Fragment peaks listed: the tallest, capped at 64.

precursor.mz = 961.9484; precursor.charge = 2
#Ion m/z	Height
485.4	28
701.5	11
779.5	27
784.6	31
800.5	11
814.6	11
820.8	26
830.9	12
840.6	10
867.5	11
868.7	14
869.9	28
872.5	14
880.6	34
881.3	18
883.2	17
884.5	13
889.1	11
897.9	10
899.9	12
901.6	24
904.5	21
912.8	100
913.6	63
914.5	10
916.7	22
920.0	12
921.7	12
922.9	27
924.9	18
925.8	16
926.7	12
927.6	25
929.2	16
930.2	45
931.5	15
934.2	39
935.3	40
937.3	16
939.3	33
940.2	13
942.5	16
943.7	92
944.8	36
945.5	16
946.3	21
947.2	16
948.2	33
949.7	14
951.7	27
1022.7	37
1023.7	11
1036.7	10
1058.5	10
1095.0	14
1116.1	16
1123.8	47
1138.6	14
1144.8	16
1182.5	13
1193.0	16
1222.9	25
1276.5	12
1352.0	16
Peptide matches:
1) DQEQAEVTAATSETEVSK (0.99)
Modifications: none; Precursor mass error: +3.6 ppm; Bonds covered: 8 of 17; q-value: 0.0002; From protein: Armadillo-like repeats domain-containing protein (SELMODRAFT_437286, D8QPW2); Species: Selaginella moellendorffii; Precursor neutral mass: 1921.882 Da; Order taken from the database: D1-Q2, E3-A5, S12-K18
Fragment annotation: 701.5 b6; 779.5 y7; 800.5 b7; 840.6 y16²⁺; 880.6 y8; 884.5 b8-NH3; 901.6 b8; 951.7 y9; 1022.7 y10; 1023.7 y10+i; 1123.8 y11; 1144.8 b11; 1222.9 y12; 1352.0 y13

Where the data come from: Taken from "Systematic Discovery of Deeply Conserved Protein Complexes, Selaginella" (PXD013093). The sample was obtained from Selaginella moellendorffii. Conditions of this sample: run type: fraction series; material: green tissue; extract: native protein extract, size exclusion chromatography; fraction: SEC fraction 05. Cleaved with trypsin. The mass spectrometer was Orbitrap Fusion Lumos. The fragment scans are low resolution (about ±0.5 m/z).